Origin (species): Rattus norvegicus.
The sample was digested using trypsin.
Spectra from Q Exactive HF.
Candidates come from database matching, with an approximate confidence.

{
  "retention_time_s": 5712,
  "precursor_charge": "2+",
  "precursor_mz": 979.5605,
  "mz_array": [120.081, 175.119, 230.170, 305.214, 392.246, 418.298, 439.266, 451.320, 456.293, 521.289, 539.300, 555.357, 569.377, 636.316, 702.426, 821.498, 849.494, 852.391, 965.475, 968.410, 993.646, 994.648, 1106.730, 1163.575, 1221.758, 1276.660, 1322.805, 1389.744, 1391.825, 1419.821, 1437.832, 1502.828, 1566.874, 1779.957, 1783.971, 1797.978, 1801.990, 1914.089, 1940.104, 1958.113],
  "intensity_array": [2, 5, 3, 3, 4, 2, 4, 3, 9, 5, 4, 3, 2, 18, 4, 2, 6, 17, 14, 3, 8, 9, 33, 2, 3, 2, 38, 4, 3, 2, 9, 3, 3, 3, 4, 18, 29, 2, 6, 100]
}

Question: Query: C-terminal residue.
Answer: R, that is, arginine.

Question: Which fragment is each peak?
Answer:
175.119 → y1+ +R
456.293 → y4+ +PAI
569.377 → y5+ +I
993.646 → y9+
1106.730 → y10+ +I
1221.758 → y11+ +D
1322.805 → y12+ +T
1437.832 → y13+ +N[Deamidated]
1566.874 → y14+ +E
392.246 → b1+ +[TMTpro]-S
521.289 → b2+ +E
636.316 → b3+ +N[Deamidated]
852.391 → b5+ +TD
965.475 → b6+ +I
1163.575 → b8+ +PT
1276.660 → b9+ +L
1389.744 → b10+ +L
1502.828 → b11+ +I
439.266 → y4-NH3+
1419.821 → y13-H2O+
1958.113 → parent+
305.214 → intact tag
994.648 → y9+ isotope

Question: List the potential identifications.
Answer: [TMTpro]-SEN[Deamidated]TDIPTLLIPAIR, probability 0.99

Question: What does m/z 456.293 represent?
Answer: m/z 456.293 represents y4+, namely the last 4 residues (PAIR), charge 1+.

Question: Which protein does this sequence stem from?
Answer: Heparan sulfate proteoglycan 2 (Hspg2, F1LTJ5), residues 2017 to 2031.